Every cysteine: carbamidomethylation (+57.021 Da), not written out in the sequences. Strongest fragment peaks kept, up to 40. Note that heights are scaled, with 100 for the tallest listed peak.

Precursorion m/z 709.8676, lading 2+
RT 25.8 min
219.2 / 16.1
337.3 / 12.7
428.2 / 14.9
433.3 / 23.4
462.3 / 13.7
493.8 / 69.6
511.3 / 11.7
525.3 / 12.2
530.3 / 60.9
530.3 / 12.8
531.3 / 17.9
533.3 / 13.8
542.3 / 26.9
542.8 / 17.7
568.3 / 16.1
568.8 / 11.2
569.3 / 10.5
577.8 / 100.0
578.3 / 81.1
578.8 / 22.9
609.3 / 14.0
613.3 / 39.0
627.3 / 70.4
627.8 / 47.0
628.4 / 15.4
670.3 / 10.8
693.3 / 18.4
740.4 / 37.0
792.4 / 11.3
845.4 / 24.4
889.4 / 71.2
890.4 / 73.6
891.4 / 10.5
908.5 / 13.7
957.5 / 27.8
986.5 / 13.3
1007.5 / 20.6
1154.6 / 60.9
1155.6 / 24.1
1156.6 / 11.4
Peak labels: 577.8 (b12++ or y12-H2O++) | 889.4 (b9+) | 627.3 (b13++ or y13-H2O++) | 493.8 (b10++) | 530.3 (y5+) | 1154.6 (b12+) | 957.5 (y10+) | 542.3 (b5-NH3+) | 433.3 (y4+) | 219.2 (a2+) | 462.3 (b4+) | 986.5 (b10+) | 337.3 (b7++)
Leading candidate: FVSKPGGSEPPAVF (99%)
Calculated mass: 1417.7242 Da | Matched intensity: 48% | Bonds covered: 5 of 13 | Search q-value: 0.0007 | Protein match: Hydroxyacylglutathione hydrolase, mitochondrial (HAGH, Q16775) | Measured neutral mass: 1417.721 Da | Order taken from the database: F1-K4, P5-G7, S8-E9, P11-A12, V13-F14

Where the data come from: organism=Homo sapiens. Proteins were proteolysed with chymotrypsin. Data were collected on timsTOF Pro 2. Fragment masses are of low resolution, good to about 0.5 m/z.